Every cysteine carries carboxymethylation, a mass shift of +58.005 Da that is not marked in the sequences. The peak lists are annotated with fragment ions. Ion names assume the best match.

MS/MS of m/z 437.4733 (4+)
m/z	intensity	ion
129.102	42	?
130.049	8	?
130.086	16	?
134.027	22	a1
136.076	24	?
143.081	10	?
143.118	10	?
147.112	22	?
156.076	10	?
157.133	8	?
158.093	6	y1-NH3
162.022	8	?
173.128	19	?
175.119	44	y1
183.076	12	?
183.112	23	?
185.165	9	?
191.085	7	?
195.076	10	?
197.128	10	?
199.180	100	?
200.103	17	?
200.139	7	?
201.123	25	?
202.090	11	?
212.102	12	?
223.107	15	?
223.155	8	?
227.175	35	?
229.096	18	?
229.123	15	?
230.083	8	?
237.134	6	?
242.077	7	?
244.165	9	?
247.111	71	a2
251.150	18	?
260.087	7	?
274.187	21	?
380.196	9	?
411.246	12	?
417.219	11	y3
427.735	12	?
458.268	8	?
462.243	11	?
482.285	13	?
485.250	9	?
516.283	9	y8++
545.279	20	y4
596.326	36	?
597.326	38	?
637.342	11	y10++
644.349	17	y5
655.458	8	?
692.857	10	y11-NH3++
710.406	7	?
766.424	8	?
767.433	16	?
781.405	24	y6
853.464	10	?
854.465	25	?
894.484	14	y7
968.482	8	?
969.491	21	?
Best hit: CLAQELHLHVQQNR
P(correct): 99%
Elemental formula: C73H119N25O23S
Matched intensity: 24%
Bonds covered: 8 of 13
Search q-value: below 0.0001
Source protein: Myotubularin-related protein 5 (SBF1, U3ESJ6)
Position in protein: 608-621
Species: Callithrix jacchus
Measured neutral mass: 1745.864 Da
Residues the ladder does not order: C1-Q4, E5-L6, Q12-N13

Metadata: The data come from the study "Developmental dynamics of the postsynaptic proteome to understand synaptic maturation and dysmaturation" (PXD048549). Organisms in this study: Callithrix jacchus and Mus musculus. Sample conditions: health: normal; time: adult; extract: postsynaptic density fraction. Cleavage enzyme: trypsin. MS2 spectra: HCD, acquired on Q Exactive HF-X.